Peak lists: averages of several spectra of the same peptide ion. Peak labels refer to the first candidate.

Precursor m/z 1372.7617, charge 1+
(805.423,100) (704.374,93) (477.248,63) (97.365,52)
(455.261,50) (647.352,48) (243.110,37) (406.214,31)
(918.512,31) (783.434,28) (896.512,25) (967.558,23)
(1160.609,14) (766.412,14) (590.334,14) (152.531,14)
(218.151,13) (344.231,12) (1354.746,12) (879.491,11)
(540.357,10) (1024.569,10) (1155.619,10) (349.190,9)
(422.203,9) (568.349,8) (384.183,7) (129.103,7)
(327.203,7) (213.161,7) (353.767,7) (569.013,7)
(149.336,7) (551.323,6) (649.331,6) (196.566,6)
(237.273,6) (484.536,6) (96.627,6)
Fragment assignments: y1-H2O at 129.103; b2 at 213.161; y2 at 218.151; internal NQ at 243.110; b3 at 327.203; y3 at 349.190; y4 at 406.214; b4 at 455.261; y5 at 477.248; a5 at 540.357; b5 at 568.349; y6 at 590.334; y7 at 647.352; y8 at 704.374; b8-NH3 at 766.412; b8 at 783.434; y9 at 805.423; b9-NH3 at 879.491; b9 at 896.512; y10 at 918.512; b10 at 967.558; b11 at 1024.569; b12 at 1155.619; y12 at 1160.609; precursor-H2O at 1354.746
Best candidate: VINQLTGGLAGMAK
Estimated probability: 0.99
Modifications: none | Monoisotopic mass: 1371.7544 Da | Intensity explained: 82% | Cleavages seen: 11 of 13 | Protein match: Dihydrolipoyl dehydrogenase (lpdA, P0A9P0) | Position in protein: 93-106 | Protein's organism: Escherichia coli

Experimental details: The sample was sourced from Escherichia coli. The method of fragmentation was HCD.